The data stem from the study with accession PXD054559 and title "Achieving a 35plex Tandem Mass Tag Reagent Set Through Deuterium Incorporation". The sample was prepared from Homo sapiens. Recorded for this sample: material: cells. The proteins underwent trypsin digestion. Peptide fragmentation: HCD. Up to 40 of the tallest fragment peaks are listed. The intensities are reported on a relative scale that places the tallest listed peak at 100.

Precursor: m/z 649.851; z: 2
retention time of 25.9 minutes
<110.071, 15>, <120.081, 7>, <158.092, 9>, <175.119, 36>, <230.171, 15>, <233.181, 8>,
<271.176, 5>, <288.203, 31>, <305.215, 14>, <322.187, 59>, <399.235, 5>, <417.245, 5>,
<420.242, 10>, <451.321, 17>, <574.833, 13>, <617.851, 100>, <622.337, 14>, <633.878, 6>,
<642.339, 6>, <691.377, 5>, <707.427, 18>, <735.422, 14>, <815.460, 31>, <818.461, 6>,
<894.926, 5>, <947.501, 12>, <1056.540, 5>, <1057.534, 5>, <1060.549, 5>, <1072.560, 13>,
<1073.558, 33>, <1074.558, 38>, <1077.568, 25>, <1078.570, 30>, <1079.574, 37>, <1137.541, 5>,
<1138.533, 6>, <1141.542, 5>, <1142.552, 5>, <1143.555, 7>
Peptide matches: {"[TMTpro]-DTTIM[Oxidation]ELR": "confident, 99%"}
Monoisotopic mass: 1297.6872 Da
Intensity explained: 45%
Cleavages seen: 6 of 7
Protein's organism: Homo sapiens
Order not fixed by the main ion series: none
Peak labels:
  175.119 y1 +R
  288.203 y2 +L
  417.245 y3 +E
  420.242 b1 +[TMTpro]-D
  622.337 b3 +TT
  735.422 b4 +I
  158.092 y1-NH3
  271.176 y2-NH3
  399.235 y3-H2O
  815.460 y7-CH4SO
  818.461 b5-CH4SO
  947.501 b6-CH4SO
  707.427 a4
  617.851 parent-CH4SO²⁺
  305.215 whole tag